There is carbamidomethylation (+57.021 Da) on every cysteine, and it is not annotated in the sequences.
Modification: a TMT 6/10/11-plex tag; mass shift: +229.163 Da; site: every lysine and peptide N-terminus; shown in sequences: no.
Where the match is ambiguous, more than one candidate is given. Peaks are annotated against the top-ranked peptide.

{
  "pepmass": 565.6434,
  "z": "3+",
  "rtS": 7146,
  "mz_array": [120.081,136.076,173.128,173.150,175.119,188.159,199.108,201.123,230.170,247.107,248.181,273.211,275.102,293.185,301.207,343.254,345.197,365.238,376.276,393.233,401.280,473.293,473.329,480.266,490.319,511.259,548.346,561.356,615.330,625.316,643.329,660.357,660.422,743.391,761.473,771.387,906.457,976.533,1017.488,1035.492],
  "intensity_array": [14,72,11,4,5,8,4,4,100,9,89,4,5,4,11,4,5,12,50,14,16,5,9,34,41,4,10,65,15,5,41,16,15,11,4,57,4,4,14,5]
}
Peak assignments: y_1+ 376.276, y_2+ 490.319, y_3+ 561.356, y_4+ 660.422, y_5+ 761.473, b_1+ 393.233, b_2+ 480.266, b_3+ 643.329, b_4+ 771.387, b_6+ 1035.492, y_2-NH3+ 473.293, b_3-H2O+ 625.316, b_6-H2O+ 1017.488, a_1+ 365.238, a_3+ 615.330, a_4+ 743.391, internal-TV-CO 173.128, internal-TV 201.123, Imm-Y 136.076, tag ion 230.170
Peptide call: YSYQYTVANK (99%)
Mods: only the fixed ones; Calculated mass: 1693.9081 Da; Error: +0.1 ppm; Explained intensity: 72%; Species: Homo sapiens; Measured neutral mass: 1693.908 Da; Residues whose order the peaks leave open: none

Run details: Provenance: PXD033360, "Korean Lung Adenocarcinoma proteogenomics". Sample origin: Homo sapiens. Cleaved with trypsin. Run on Q Exactive, fragmented with HCD.